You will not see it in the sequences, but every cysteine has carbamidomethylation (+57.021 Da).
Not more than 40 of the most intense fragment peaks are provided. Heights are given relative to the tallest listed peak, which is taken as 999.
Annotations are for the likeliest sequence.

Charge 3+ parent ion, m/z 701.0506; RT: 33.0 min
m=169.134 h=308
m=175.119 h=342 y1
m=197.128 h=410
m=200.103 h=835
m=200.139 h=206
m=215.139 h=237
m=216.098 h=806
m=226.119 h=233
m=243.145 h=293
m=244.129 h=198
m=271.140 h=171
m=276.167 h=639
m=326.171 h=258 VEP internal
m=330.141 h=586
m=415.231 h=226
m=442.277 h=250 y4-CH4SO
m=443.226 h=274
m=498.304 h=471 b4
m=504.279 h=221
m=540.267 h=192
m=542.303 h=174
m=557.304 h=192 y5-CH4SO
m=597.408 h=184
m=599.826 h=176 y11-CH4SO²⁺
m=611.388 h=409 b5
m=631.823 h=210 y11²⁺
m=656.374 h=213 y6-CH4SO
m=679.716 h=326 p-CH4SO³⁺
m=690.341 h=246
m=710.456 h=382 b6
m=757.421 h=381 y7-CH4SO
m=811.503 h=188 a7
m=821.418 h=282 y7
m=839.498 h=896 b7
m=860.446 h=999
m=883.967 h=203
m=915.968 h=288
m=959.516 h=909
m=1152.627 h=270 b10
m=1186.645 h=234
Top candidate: RLIDIVEPTDKTVDALM[+15.9949]R
Posterior probability: 0.90
Close rivals: n/a
Modified residues: oxidation on M17
Theoretical neutral mass: 2100.1249 Da
Intensity explained: 37%
Protein's organism: Aliivibrio salmonicida
Observed mass: 2100.130 Da
Residues whose order the peaks leave open: R1-D4, P8-D10, T12-M17
Probable second peptide in the scan: SQNIVGIADIDTR (2+, m/z 701.37): b2 (216.098); y2 (276.167); b3 (330.141); b4 (443.226); y4 (504.279); y6 (690.341); y8 (860.446); y9 (959.516); y11 (1186.645)

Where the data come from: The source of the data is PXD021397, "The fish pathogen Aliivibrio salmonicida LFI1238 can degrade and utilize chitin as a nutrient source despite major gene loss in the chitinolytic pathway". Sampled organism(s): Aliivibrio salmonicida LFI1238. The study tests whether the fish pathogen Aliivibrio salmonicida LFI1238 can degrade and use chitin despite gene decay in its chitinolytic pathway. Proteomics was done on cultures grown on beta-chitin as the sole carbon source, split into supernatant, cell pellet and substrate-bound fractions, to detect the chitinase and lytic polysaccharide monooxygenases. Conditions of this sample: strain: LFI1238; medium: minimal medium with 1% beta-chitin as sole carbon source; time: mid-exponential phase. Digestion: trypsin. MS/MS on Q Exactive, fragmentation by HCD.